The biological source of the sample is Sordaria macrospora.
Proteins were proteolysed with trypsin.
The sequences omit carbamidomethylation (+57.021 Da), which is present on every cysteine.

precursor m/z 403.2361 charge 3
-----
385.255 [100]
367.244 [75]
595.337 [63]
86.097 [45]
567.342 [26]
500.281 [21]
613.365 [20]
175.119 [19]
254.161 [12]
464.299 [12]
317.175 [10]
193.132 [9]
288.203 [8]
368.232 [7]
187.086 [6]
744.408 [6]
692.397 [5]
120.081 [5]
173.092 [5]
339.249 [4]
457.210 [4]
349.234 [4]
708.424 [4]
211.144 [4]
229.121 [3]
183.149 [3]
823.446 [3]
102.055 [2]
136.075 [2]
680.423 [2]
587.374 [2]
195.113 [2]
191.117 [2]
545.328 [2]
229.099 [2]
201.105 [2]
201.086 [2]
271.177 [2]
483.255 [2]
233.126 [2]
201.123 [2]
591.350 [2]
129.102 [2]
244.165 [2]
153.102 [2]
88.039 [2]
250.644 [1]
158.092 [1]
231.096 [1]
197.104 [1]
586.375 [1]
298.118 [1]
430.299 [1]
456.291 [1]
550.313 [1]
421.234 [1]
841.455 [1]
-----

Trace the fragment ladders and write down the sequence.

Given a precursor m/z of 403.2361 and a charge of 3+, the neutral mass equals 1206.686 Da.

The y ladder begins at 19.018 (water plus a proton) and is read from the C-terminus:
y1 175.119: +156.101 = R
y2 288.203: +113.084 = L/I
y3 385.255: +97.052 = P
y4 500.281: +115.026 = D
y5 613.365: +113.084 = L/I
y6 744.408: +131.043 = M
y7 841.455: +97.047 = P
From: last y ion; to: whole peptide (MH+); difference: 366.24 = a gap (residues unknown)

b-ion series, N-terminus onward, starting at 1.007 (a proton):
b2 254.161: +253.154 = maybe P + R; order not shown
b3 367.244: +113.083 = L/I
b4 464.299: +97.055 = P
b5 595.337: +131.038 = M
b6 708.424: +113.087 = L/I
b7 823.446: +115.022 = D
Step from the last b ion to MH+ less water: 366.24 = a gap (residues unknown)

Sequence with mass gaps: (253.154 Da)LPMLDPLR. Each L may be isoleucine.

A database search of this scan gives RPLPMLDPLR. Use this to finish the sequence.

- RP: calculated 253.154, observed 253.154
Peptide mass: 1206.691 Da (calculated).

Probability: 0.99
What each peak is: imm(L/I) 86.10, imm(D) 88.04, y1-NH3 158.09, y1 175.12, int(PL-CO) 183.15, y3(2+) 193.13, int(PM-CO) 201.11, int(PL) 211.14, int(PM) 229.10, y4(2+) 250.64, b2 254.16, y2-NH3 271.18, y2 288.20, a3 339.25, b3-H2O 349.23, b3 367.24, y3-NH3 368.23, y3 385.26, y7(2+) 421.23, int(PMLD) 457.21, b4 464.30, y4-NH3 483.26, y4 500.28, a5 567.34, b5 595.34, y5 613.37, a6 680.42, b6 708.42, y6 744.41, b7 823.45, y7 841.46